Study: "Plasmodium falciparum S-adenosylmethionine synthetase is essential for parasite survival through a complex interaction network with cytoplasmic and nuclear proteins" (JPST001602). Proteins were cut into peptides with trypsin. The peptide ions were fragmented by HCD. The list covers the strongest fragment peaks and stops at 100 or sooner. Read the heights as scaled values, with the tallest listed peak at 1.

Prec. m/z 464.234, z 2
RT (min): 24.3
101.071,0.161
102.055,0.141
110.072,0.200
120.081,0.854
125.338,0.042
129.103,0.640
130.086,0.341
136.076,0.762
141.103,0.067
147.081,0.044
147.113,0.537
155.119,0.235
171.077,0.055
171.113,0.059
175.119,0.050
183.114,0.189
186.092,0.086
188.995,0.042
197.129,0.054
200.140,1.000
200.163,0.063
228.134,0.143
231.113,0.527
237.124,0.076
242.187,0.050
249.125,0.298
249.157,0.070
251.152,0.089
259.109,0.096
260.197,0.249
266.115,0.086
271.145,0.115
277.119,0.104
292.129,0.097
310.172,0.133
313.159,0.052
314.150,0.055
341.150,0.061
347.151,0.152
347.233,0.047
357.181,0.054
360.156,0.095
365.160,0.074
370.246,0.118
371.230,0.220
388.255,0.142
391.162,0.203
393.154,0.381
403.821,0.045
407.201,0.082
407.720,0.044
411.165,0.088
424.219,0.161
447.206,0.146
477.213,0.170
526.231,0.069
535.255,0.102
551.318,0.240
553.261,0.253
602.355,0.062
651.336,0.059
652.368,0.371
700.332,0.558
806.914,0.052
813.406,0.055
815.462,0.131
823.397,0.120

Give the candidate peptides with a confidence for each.
- NLFENYK | secure

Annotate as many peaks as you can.
200.140 [a2], 120.081 [F immonium], 136.076 [Y immonium], 129.103 [y1-H2O], 700.332 [y5], 147.113 [y1], 130.086 [y1-NH3], 249.125 [int FE-CO], 553.261 [y4], 391.162 [int FEN], 424.219 [y3], 228.134 [b2], 102.055 [E immonium], 310.172 [y2], 277.119 [int FE], 535.255 [y4-H2O], 259.109 [int FE-H2O], 813.406 [y6]

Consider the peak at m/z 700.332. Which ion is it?
Peak m/z 700.332 -> y5: the last 5 residues (FENYK), charge 1+.

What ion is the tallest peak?
The ion a2 gives the peak at m/z 200.140; it corresponds to the first 2 residues (NL), charge 1+, minus CO.

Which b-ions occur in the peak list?
b2.